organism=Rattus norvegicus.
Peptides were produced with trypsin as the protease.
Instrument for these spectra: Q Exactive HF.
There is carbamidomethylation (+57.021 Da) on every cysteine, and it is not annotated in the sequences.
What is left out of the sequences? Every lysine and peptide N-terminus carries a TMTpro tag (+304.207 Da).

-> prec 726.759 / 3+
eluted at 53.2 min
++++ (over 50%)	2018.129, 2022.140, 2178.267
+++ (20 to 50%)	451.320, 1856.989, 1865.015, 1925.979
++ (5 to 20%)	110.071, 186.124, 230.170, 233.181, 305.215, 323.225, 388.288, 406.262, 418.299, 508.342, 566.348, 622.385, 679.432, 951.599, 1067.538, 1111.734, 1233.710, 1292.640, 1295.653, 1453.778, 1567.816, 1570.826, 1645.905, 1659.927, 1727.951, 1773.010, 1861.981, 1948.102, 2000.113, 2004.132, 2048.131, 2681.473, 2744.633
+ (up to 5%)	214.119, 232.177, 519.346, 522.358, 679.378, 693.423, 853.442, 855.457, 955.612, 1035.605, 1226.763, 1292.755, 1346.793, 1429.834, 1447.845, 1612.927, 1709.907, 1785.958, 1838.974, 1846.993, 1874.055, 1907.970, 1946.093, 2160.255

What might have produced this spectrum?
1. TICSSVDKLDK - very high, 99%

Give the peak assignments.
y1 +K	451.320
y2 +D	566.348
y3 +L	679.432
y4 +K	1111.734
y5 +D	1226.763
y9	1659.927
y10 +I	1773.010
b1 +T	406.262
b2 +I	519.346
b3 +C	679.378
b5 +SS	853.442
b7 +VD	1067.538
b9 +KL	1612.927
b10 +D	1727.951
p	2178.267
cleaved tag	305.215